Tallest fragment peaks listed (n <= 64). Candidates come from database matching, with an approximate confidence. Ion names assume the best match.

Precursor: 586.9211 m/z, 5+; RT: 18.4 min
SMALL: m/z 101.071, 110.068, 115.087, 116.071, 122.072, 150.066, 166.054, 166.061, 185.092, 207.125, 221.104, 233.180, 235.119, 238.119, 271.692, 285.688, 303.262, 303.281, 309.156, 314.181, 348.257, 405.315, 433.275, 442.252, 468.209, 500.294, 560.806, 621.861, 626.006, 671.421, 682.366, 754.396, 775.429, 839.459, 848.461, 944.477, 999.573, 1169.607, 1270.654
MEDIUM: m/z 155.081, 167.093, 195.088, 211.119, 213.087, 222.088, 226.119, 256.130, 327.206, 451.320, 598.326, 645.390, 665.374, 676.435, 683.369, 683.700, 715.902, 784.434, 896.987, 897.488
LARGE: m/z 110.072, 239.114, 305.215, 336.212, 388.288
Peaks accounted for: [(451.320, "y1"), (676.435, "y3"), (999.573, "y6"), (500.294, "y6++"), (621.861, "y8++"), (665.374, "y9++"), (715.902, "y10++"), (784.434, "y11++"), (848.461, "y12++"), (896.987, "y13++"), (598.326, "y13+++"), (683.369, "y16+++"), (239.114, "b2"), (671.421, "b3"), (336.212, "b3++"), (442.252, "b5++"), (682.366, "b10++"), (775.429, "y11-H2O++"), (839.459, "y12-H2O++"), (221.104, "b2-H2O"), (327.206, "b3-H2O++"), (560.806, "b8-H2O++"), (211.119, "a2"), (155.081, "PG internal"), (185.092, "PD-CO internal"), (213.087, "PD internal"), (226.119, "PQ internal"), (238.119, "PGT-H2O internal"), (256.130, "PGT internal"), (468.209, "PDPGT internal"), (645.390, "K(+304.21)PD internal"), (101.071, "immonium Q"), (110.072, "immonium H"), (305.215, "tag ion"), (683.700, "y16+++ 13C"), (897.488, "y13++ 13C")]
Rank 1: THK(+304.21)PDPGTPQHTSSRPPEPQK(+304.21)
P(correct): 0.99
PTMs: a TMTpro tag on K3 and a TMTpro tag on K21 | Molecular formula: C115[13C]14H206N34[15N]4O39 | Monoisotopic mass: 2929.5655 Da | Precursor error: +1.2 ppm | Intensity explained: 70% | Bonds covered: 12 of 20 | Protein match: Tight junction protein 2 (TJP2, Q9UDY2) | Location: 1124-1144 | Taxon: Homo sapiens

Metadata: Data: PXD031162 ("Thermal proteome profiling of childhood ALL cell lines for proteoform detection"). The analysed material came from Homo sapiens. Sample details: material: cells; health: childhood B cell precursor acute lymphoblastic leukemia; extract: soluble protein after heat treatment; fraction: 55. Proteolysis: trypsin. Peptides were fragmented with HCD and the spectra were recorded on Q Exactive HF.